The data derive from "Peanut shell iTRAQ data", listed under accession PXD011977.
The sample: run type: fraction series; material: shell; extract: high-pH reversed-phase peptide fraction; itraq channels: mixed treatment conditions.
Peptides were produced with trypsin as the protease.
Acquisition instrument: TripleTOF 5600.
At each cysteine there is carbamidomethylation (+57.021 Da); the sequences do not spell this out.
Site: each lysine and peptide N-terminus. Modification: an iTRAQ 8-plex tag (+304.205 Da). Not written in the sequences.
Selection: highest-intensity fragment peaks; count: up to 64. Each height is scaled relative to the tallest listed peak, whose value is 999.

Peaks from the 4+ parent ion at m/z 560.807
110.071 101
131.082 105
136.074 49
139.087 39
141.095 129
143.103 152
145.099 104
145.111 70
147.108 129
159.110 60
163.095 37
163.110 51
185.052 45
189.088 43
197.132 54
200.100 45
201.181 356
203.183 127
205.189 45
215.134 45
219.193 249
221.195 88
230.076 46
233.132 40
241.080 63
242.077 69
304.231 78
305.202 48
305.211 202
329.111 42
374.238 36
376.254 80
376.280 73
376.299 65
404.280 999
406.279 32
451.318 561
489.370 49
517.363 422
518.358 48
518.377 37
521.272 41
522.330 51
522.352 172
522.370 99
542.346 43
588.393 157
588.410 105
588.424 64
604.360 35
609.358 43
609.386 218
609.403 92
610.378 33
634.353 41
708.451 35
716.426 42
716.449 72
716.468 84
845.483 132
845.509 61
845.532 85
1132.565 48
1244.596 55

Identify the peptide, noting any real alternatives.
VIAQEIDNSNGSVSAK
How sure: very likely

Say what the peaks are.
* 230.076 = internal DN
* 305.202 = y3 2+
* 305.211 = tag ion
* 376.280 = a1
* 404.280 = b1
* 451.318 = y1
* 489.370 = a2
* 517.363 = b2
* 522.352 = y2
* 588.410 = b3
* 609.386 = y3
* 708.451 = y4
* 716.468 = b4
* 845.509 = b5

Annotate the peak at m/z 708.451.
The peak at m/z 708.451 is the ion y4, which here means the last 4 residues (VSAK), charge 1+.

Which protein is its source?
Bet v I/Major latex protein domain-containing protein (Ahy_B08g090121, A0A444XZI9), residues 102 to 117 (not unique: other genes encoding it, 1).

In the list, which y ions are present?
y1, y2, y3 and y4.